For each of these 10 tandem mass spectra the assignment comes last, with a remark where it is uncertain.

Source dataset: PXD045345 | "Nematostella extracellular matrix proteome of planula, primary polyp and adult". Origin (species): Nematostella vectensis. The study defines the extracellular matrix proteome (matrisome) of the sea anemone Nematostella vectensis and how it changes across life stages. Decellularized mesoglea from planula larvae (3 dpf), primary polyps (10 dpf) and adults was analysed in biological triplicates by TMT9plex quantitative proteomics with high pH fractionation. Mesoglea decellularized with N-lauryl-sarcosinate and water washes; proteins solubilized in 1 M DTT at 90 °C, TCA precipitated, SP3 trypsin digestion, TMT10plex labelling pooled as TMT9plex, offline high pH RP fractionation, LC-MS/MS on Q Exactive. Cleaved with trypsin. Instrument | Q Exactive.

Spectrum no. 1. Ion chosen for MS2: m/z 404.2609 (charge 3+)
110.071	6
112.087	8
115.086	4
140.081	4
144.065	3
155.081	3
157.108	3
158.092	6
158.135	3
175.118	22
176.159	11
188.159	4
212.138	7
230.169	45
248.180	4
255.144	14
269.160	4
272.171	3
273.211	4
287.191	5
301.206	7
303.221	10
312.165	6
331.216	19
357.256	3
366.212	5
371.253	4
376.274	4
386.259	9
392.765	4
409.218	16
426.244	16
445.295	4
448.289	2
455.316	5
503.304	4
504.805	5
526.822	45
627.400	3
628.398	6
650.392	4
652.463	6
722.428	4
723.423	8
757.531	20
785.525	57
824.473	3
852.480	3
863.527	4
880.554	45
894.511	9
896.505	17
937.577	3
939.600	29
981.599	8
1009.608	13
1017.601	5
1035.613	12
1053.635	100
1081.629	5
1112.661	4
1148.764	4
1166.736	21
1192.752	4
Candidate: [TMT6plex]-TPK[TMT6plex]PGPR (medium)
Peak assignments:
175.12	y1
272.17	y2
426.24	y4
880.55	y6
331.22	b1
785.53	b3
939.60	b5
157.11	y1-H2O
158.09	y1-NH3
255.14	y2-NH3
312.17	y3-NH3
409.22	y4-NH3
863.53	y6-NH3
303.22	a1
757.53	a3
112.09	Imm-R-NH3
230.17	intact tag

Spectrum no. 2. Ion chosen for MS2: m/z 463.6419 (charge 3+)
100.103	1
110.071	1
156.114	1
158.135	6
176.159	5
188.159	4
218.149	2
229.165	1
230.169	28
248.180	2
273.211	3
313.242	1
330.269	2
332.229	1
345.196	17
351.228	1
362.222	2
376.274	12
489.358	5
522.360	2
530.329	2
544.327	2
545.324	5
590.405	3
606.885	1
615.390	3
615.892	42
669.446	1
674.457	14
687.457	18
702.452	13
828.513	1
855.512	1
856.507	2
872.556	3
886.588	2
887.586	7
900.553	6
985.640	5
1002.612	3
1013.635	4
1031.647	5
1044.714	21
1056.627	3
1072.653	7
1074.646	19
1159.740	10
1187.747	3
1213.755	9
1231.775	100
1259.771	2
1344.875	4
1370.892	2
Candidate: not identified

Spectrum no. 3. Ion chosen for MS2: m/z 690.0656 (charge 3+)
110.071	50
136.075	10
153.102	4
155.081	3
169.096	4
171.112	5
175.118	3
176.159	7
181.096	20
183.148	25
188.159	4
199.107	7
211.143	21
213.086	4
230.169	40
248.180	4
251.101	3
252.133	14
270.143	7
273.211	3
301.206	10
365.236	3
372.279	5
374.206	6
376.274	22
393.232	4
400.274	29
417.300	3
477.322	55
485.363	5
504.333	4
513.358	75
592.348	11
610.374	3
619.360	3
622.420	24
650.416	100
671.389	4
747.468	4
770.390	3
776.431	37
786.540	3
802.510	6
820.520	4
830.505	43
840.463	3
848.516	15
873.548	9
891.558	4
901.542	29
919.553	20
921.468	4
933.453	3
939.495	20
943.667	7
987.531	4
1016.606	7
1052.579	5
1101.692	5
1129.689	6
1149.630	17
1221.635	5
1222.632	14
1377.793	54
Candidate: [TMT6plex]-AVLHPTAPLYSPDTK[TMT6plex] (high)
Explained intensity: 83%
Residues the ladder does not order: S11-P12
Peak assignments:
376.27	y1
477.32	y2
592.35	y3
776.43	y5
939.50	y6
1052.58	y7
1149.63	y8
301.21	b1
400.27	b2
513.36	b3
650.42	b4
747.47	b5
848.52	b6
919.55	b7
1016.61	b8
1129.69	b9
671.39	y4-H2O
365.24	b5-H2O 2+
830.51	b6-H2O
901.54	b7-H2O
273.21	a1
372.28	a2
485.36	a3
622.42	a4
820.52	a6
891.56	a7
1101.69	a9
169.10	internal AP
171.11	internal PT-CO
181.10	internal PT-H2O
183.15	internal PL-CO
199.11	internal PT
211.14	internal PL
213.09	internal PD
251.10	internal YS
252.13	internal PTA-H2O
270.14	internal PTA
374.21	internal PLY
110.07	Imm-H
136.08	Imm-Y
230.17	intact tag

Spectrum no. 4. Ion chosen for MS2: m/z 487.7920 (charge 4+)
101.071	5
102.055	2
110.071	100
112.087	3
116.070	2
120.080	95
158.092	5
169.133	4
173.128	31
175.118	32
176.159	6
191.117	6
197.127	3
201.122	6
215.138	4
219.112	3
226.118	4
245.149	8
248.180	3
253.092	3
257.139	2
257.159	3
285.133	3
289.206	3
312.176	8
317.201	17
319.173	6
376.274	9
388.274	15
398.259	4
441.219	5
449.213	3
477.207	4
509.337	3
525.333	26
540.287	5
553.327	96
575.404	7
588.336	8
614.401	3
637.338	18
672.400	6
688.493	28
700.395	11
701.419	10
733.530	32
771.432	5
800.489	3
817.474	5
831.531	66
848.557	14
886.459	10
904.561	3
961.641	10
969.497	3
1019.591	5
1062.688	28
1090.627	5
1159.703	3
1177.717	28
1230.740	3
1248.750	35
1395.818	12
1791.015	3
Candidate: [TMT6plex]-SVHFADTIDK[TMT6plex]K[TMT6plex] (high)
Explained intensity: 73%
Residues the ladder does not order: V2-H3
Peak assignments:
376.27	y1
733.53	y2
848.56	y3
961.64	y4
1062.69	y5
1177.72	y6
1248.75	y7
1395.82	y8
317.20	b1
553.33	b3
700.40	b4
771.43	b5
886.46	b6
831.53	y3-NH3
1159.70	y6-H2O
1230.74	y7-H2O
398.26	b2-H2O
969.50	b7-H2O
289.21	a1
388.27	a2
525.33	a3
672.40	a4
191.12	internal FA-CO
197.13	internal TI-H2O
215.14	internal TI
219.11	internal FA
257.14	internal HF-CO
285.13	internal HF
110.07	Imm-H
120.08	Imm-F

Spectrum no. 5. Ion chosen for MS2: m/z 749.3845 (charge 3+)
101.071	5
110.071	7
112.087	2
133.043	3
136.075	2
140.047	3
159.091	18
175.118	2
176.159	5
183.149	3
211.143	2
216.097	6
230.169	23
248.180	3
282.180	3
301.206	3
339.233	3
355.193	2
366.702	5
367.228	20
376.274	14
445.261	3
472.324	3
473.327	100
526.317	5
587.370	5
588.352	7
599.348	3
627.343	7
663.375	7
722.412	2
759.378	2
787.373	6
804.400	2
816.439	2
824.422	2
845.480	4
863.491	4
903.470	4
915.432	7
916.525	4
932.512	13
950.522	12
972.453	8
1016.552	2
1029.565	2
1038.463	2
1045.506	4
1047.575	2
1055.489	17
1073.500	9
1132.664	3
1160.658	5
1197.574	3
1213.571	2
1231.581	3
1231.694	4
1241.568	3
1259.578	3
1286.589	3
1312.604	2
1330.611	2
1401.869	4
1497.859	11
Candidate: [TMT6plex]-HPYC[Carbamidomethyl]QGTWASQLDPK[TMT6plex] (high)
Explained intensity: 66%
Residues the ladder does not order: P2-Y3, S10-L12
Peak assignments:
376.27	y1
473.33	y2
588.35	y3
916.53	y6
367.23	b1
627.34	b3
787.37	b4
915.43	b5
972.45	b6
1073.50	b7
1259.58	b8
1330.61	b9
1055.49	b7-H2O
1241.57	b8-H2O
1312.60	b9-H2O
339.23	a1
599.35	a3
759.38	a4
1045.51	a7
1231.58	a8
216.10	internal SQ
101.07	Imm-Q
110.07	Imm-H
133.04	Imm-C(cam)
136.08	Imm-Y
159.09	Imm-W
230.17	intact tag

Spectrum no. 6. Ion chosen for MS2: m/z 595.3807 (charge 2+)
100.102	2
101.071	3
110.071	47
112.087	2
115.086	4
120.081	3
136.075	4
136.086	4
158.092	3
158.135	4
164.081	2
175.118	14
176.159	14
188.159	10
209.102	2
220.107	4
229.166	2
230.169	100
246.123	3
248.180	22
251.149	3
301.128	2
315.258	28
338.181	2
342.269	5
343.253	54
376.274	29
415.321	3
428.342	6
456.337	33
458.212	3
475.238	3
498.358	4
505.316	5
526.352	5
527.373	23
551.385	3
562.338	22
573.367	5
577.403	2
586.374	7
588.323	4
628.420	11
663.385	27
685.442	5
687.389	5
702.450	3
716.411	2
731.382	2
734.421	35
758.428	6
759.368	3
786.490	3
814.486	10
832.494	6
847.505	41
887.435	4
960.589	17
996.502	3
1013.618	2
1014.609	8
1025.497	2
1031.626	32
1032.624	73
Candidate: [TMT6plex]-LLATGEK[TMT6plex] (fairly high)
Explained intensity: 55%
Residues the ladder does not order: none
Peak assignments:
376.27	y1
505.32	y2
562.34	y3
663.39	y4
734.42	y5
847.51	y6
343.25	b1
456.34	b2
527.37	b3
628.42	b4
685.44	b5
814.49	b6
716.41	y5-H2O
315.26	a1
428.34	a2
786.49	a6
586.37	prec-H2O 2+
230.17	intact tag

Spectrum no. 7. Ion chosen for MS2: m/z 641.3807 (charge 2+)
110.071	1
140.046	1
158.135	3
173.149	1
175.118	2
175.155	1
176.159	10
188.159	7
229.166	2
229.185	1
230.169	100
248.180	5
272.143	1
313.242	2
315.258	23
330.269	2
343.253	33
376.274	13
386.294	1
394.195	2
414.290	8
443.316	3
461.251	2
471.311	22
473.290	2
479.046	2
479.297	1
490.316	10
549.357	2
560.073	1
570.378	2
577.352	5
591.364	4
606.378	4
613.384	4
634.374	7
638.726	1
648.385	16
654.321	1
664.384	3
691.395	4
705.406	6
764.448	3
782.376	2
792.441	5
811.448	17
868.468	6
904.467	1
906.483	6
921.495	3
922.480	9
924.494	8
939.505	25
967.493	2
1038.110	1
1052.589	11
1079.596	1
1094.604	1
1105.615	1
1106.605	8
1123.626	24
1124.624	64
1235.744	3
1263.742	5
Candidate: [TMT6plex]-IQYGTNK[TMT6plex] (fairly high)
Explained intensity: 59%
Residues the ladder does not order: none
Peak assignments:
376.27	y1
490.32	y2
591.36	y3
648.39	y4
811.45	y5
939.51	y6
343.25	b1
471.31	b2
634.37	b3
691.40	b4
792.44	b5
906.48	b6
473.29	y2-NH3
921.50	y6-H2O
922.48	y6-NH3
461.25	y6-H2O 2+
315.26	a1
443.32	a2
606.38	a3
764.45	a5
230.17	intact tag

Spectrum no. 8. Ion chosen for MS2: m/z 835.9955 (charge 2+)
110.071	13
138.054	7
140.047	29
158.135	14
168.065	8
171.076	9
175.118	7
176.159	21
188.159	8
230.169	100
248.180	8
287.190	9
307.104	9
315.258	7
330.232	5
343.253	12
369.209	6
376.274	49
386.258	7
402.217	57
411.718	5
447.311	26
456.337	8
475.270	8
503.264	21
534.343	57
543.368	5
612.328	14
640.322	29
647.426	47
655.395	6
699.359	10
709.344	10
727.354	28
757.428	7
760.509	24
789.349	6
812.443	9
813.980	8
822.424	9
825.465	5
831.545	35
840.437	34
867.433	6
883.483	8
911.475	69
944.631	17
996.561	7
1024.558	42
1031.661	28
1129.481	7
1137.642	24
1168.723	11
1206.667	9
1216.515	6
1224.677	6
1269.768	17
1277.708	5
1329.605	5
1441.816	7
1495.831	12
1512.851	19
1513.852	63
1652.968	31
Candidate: unassigned

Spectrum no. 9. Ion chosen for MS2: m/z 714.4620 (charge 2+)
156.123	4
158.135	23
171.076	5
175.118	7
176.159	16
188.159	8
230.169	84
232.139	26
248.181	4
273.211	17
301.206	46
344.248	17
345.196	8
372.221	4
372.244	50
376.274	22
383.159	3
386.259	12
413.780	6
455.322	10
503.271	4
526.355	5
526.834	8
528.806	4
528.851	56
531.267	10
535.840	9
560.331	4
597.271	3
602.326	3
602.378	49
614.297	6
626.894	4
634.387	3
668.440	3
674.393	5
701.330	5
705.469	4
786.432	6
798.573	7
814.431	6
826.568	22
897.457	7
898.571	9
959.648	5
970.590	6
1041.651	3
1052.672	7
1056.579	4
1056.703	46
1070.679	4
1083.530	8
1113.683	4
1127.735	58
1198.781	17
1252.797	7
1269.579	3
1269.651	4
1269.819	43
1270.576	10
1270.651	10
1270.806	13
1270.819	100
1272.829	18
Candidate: [TMT6plex]-AAPK[TMT6plex]PEK[TMT6plex] (very low)
Peak assignments:
376.27	y1
602.38	y3
959.65	y4
1056.70	y5
528.85	y5 2+
1127.74	y6
301.21	b1
372.24	b2
826.57	b4
413.78	b4 2+
1052.67	b6
526.83	b6 2+
273.21	a1
344.25	a2
798.57	a4
705.47	prec-H2O 2+
455.32	internal PK[TMT6plex]

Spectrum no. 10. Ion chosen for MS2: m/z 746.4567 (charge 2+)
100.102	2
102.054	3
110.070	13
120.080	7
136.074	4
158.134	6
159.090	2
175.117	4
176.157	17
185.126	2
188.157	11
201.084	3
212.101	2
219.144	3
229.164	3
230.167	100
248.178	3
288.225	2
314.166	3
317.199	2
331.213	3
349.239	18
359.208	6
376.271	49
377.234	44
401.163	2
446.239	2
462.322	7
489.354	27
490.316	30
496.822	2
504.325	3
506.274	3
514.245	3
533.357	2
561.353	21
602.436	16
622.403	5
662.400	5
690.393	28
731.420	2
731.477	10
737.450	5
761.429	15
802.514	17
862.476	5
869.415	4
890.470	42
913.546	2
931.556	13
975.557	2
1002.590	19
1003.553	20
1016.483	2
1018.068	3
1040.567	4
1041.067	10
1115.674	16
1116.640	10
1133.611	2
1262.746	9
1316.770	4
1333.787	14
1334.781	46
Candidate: [TMT6plex]-FLSPSELLK[TMT6plex] (medium)
Peak assignments:
376.27	y1
489.35	y2
602.44	y3
731.48	y4
1002.59	y7
1115.67	y8
377.23	b1
490.32	b2
761.43	b5
890.47	b6
1003.55	b7
1116.64	b8
349.24	a1
462.32	a2
862.48	a6
975.56	a7
737.45	prec-H2O 2+
401.16	internal SPSE
102.05	Imm-E
120.08	Imm-F
230.17	intact tag